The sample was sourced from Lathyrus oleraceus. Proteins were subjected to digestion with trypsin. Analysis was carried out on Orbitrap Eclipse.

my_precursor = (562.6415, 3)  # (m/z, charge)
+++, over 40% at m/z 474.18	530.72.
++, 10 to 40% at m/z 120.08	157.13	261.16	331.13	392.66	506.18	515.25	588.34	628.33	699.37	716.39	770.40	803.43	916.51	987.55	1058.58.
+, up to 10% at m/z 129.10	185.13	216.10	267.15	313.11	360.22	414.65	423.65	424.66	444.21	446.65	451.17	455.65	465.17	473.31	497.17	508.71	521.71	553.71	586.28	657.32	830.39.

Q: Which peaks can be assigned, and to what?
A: {"y7": 803.43, "a2": 157.13, "y5": 588.34, "b7": 699.37, "y9": 987.55, "b5": 515.25, "y8": 916.51, "y2": 261.16, "y10": 1058.58, "int(DSQ)": 331.13, "b8": 770.40, "y6": 716.39, "b6": 628.33, "y3": 360.22, "int(LDSQ)": 444.21, "b2": 185.13, "y4": 473.31, "y1-H2O": 129.10, "int(DSQ-H2O)": 313.11}

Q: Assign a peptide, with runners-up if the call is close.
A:
1. ALDSQIAALSQDIVNK (very high)

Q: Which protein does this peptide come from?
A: ATP synthase subunit b', chloroplastic (KIW84_020201, A0A9D5B718, Pisum sativum), residues 248 to 263.